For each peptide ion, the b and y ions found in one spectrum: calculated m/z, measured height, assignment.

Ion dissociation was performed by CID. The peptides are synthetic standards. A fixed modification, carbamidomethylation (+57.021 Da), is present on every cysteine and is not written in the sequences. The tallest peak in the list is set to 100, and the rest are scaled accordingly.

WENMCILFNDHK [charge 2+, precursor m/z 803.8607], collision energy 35
#1 284.172=17 [y(2)]
#2 316.129=16 [b(2)]
#3 399.199=5 [y(3)]
#4 430.172=21 [b(3)]
#5 513.242=29 [y(4)]
#6 523.758=3 [y(8)++]
#7 561.213=10 [b(4)]
#8 589.278=5 [y(9)++]
#9 646.300=95 [y(10)++]
#10 660.310=76 [y(5)]
#11 710.821=17 [y(11)++]
#12 721.243=14 [b(5)]
#13 730.808=5 [b(11)++]
#14 773.394=100 [y(6)]
#15 834.327=14 [b(6)]
#16 886.478=36 [y(7)]
#17 947.411=17 [b(7)]
#18 1046.509=74 [y(8)]
#19 1094.480=9 [b(8)]
#20 1177.549=34 [y(9)]
#21 1208.523=3 [b(9)]
#22 1291.592=47 [y(10)]
#23 1323.550=29 [b(10)]
#24 1420.635=2 [y(11)]
#25 1460.609=9 [b(11)]

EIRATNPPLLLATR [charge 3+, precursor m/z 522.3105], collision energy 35
#1 276.167=5 [y(2)]
#2 287.190=3 [y(5)++]
#3 343.185=2 [b(6)++]
#4 347.204=22 [y(3)]
#5 392.258=12 [y(7)++]
#6 440.238=6 [b(8)++]
#7 440.784=100 [y(8)++]
#8 460.288=29 [y(4)]
#9 496.780=22 [b(9)++]
#10 497.806=4 [y(9)++]
#11 553.322=20 [b(10)++]
#12 571.320=1 [b(5)]
#13 573.372=23 [y(5)]
#14 609.864=12 [b(11)++]
#15 645.382=6 [b(12)++]
#16 661.899=3 [y(12)++]
#17 685.363=41 [b(6)]
#18 686.456=26 [y(6)]
#19 695.906=3 [b(13)++]
#20 783.509=22 [y(7)]
#21 880.561=3 [y(8)]
#22 992.552=2 [b(9)]

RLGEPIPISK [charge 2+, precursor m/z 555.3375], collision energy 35
#1 234.145=25 [y(2)]
#2 327.214=2 [b(3)]
#3 333.700=2 [b(6)++]
#4 347.229=2 [y(3)]
#5 382.227=7 [b(7)++]
#6 444.282=57 [y(4)]
#7 456.257=19 [b(4)]
#8 482.285=2 [b(9)++]
#9 654.419=11 [y(6)]
#10 666.393=100 [b(6)]
#11 763.446=1 [b(7)]
#12 876.530=42 [b(8)]
#13 953.567=2 [y(9)]
#14 963.562=13 [b(9)]

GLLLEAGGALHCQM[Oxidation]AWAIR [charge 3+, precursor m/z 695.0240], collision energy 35
#1 284.197=13 [b(3)]
#2 359.240=2 [y(3)]
#3 382.200=1 [y(6)++]
#4 397.281=8 [b(4)]
#5 446.229=3 [y(7)++]
#6 516.795=1 [b(11)++]
#7 526.324=15 [b(5)]
#8 545.319=4 [y(4)]
#9 594.774=18 [y(9)++]
#10 597.361=23 [b(6)]
#11 616.357=4 [y(5)]
#12 651.316=17 [y(10)++]
#13 654.382=10 [b(7)]
#14 660.840=3 [b(13)++]
#15 686.834=13 [y(11)++]
#16 711.404=2 [b(8)]
#17 715.345=27 [y(12)++]
#18 734.358=6 [b(14)++]
#19 743.856=91 [y(13)++]
#20 763.392=3 [y(6)]
#21 769.876=2 [b(15)++]
#22 779.374=77 [y(14)++]
#23 782.441=4 [b(9)]
#24 843.896=100 [y(15)++]
#25 862.916=5 [b(16)++]
#26 891.451=2 [y(7)]
#27 895.525=8 [b(10)]
#28 898.435=4 [b(17)++]
#29 900.438=56 [y(16)++]
#30 954.977=6 [b(18)++]
#31 956.980=15 [y(17)++]
#32 1032.584=2 [b(11)]
#33 1051.481=1 [y(8)]

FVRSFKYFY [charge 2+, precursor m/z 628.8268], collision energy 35
#1 182.081=2 [y(1)]
#2 247.144=1 [b(2)]
#3 310.658=14 [y(4)++]
#4 329.150=27 [y(2)]
#5 383.224=5 [b(6)++]
#6 403.245=6 [b(3)]
#7 464.756=25 [b(7)++]
#8 490.277=2 [b(4)]
#9 492.213=3 [y(3)]
#10 505.758=2 [y(7)++]
#11 538.290=100 [b(8)++]
#12 555.293=1 [y(8)++]
#13 620.308=11 [y(4)]
#14 637.346=9 [b(5)]
#15 765.441=56 [b(6)]
#16 767.376=1 [y(5)]
#17 854.408=2 [y(6)]
#18 928.504=37 [b(7)]
#19 1010.509=3 [y(7)]
#20 1075.572=5 [b(8)]

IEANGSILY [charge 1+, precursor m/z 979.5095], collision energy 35
#1 295.165=6 [y(2)]
#2 314.171=4 [b(3)]
#3 408.249=17 [y(3)]
#4 428.214=5 [b(4)]
#5 485.235=17 [b(5)]
#6 495.281=2 [y(4)]
#7 552.303=2 [y(5)]
#8 572.267=19 [b(6)]
#9 666.346=21 [y(6)]
#10 685.352=98 [b(7)]
#11 737.383=32 [y(7)]
#12 798.436=100 [b(8)]
#13 866.425=1 [y(8)]

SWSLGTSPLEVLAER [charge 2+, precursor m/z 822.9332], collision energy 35
#1 274.119=11 [b(2)]
#2 304.162=4 [y(2)]
#3 361.151=7 [b(3)]
#4 375.199=16 [y(3)]
#5 474.235=7 [b(4)]
#6 488.283=24 [y(4)]
#7 507.285=4 [y(9)++]
#8 531.256=4 [b(5)]
#9 586.320=5 [y(11)++]
#10 587.351=18 [y(5)]
#11 632.304=13 [b(6)]
#12 642.862=18 [y(12)++]
#13 686.378=49 [y(13)++]
#14 716.394=9 [y(6)]
#15 719.336=13 [b(7)]
#16 779.417=9 [y(14)++]
#17 829.478=2 [y(7)]
#18 926.531=100 [y(8)]
#19 929.473=2 [b(9)]
#20 1013.563=91 [y(9)]
#21 1058.515=5 [b(10)]
#22 1114.610=40 [y(10)]
#23 1157.584=9 [b(11)]
#24 1171.632=82 [y(11)]
#25 1270.668=5 [b(12)]
#26 1284.716=13 [y(12)]
#27 1341.705=2 [b(13)]
#28 1371.748=20 [y(13)]
#29 1470.747=4 [b(14)]

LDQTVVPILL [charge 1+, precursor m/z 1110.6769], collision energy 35
#1 357.177=4 [b(3)]
#2 455.323=69 [y(4)]
#3 554.391=32 [y(5)]
#4 557.293=14 [b(5)]
#5 653.460=1 [y(6)]
#6 656.361=100 [b(6)]
#7 753.414=2 [b(7)]
#8 754.507=2 [y(7)]
#9 866.498=44 [b(8)]
#10 882.566=3 [y(8)]
#11 979.582=93 [b(9)]

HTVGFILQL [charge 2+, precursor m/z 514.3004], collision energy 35
#1 260.160=16 [y(2)]
#2 328.182=5 [b(6)++]
#3 373.245=17 [y(3)]
#4 384.724=100 [b(7)++]
#5 448.753=60 [b(8)++]
#6 486.329=12 [y(4)]
#7 542.272=15 [b(5)]
#8 655.356=62 [b(6)]
#9 768.440=37 [b(7)]
#10 896.499=15 [b(8)]

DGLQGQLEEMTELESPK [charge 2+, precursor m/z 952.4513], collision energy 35
#1 286.140=3 [b(3)]
#2 331.198=24 [y(3)]
#3 414.198=8 [b(4)]
#4 460.240=8 [y(4)]
#5 471.220=5 [b(5)]
#6 573.324=19 [y(5)]
#7 599.278=12 [b(6)]
#8 702.367=24 [y(6)]
#9 712.362=32 [b(7)]
#10 717.345=2 [y(12)++]
#11 745.856=3 [y(13)++]
#12 803.415=46 [y(7)]
#13 809.885=51 [y(14)++]
#14 841.405=20 [b(8)]
#15 866.427=20 [y(15)++]
#16 894.938=8 [y(16)++]
#17 934.455=85 [y(8)]
#18 970.448=8 [b(9)]
#19 1063.498=58 [y(9)]
#20 1101.488=17 [b(10)]
#21 1192.540=100 [y(10)]
#22 1202.536=17 [b(11)]
#23 1305.624=80 [y(11)]
#24 1331.578=10 [b(12)]
#25 1433.683=17 [y(12)]
#26 1444.662=12 [b(13)]
#27 1490.704=69 [y(13)]
#28 1573.705=37 [b(14)]
#29 1618.763=5 [y(14)]
#30 1660.737=10 [b(15)]

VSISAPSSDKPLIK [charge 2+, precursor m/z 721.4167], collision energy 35
#1 387.224=4 [b(4)]
#2 458.261=3 [b(5)]
#3 470.334=8 [y(4)]
#4 492.790=11 [y(9)++]
#5 528.308=7 [y(10)++]
#6 571.824=16 [y(11)++]
#7 598.429=12 [y(5)]
#8 628.366=12 [y(12)++]
#9 671.882=10 [y(13)++]
#10 713.456=2 [y(6)]
#11 800.488=3 [y(7)]
#12 844.405=3 [b(9)]
#13 887.520=4 [y(8)]
#14 972.500=2 [b(10)]
#15 984.572=100 [y(9)]
#16 1055.609=10 [y(10)]
#17 1142.642=11 [y(11)]
#18 1182.636=2 [b(12)]
#19 1255.726=1 [y(12)]
#20 1295.721=5 [b(13)]

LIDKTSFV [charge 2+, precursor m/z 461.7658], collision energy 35
#1 227.175=27 [b(2)]
#2 265.155=3 [y(2)]
#3 342.202=2 [b(3)]
#4 403.226=6 [b(7)++]
#5 405.224=4 [y(7)++]
#6 453.234=4 [y(4)]
#7 581.329=3 [y(5)]
#8 658.377=3 [b(6)]
#9 696.356=100 [y(6)]
#10 805.445=15 [b(7)]
#11 809.440=5 [y(7)]

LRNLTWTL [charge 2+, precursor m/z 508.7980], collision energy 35
#1 233.150=33 [y(2)]
#2 270.192=4 [b(2)]
#3 392.727=4 [b(6)++]
#4 419.229=21 [y(3)]
#5 443.251=100 [b(7)++]
#6 452.256=7 [y(7)++]
#7 497.319=20 [b(4)]
#8 520.277=4 [y(4)]
#9 598.367=31 [b(5)]
#10 747.404=4 [y(6)]
#11 784.446=61 [b(6)]
#12 885.494=27 [b(7)]
#13 903.505=7 [y(7)]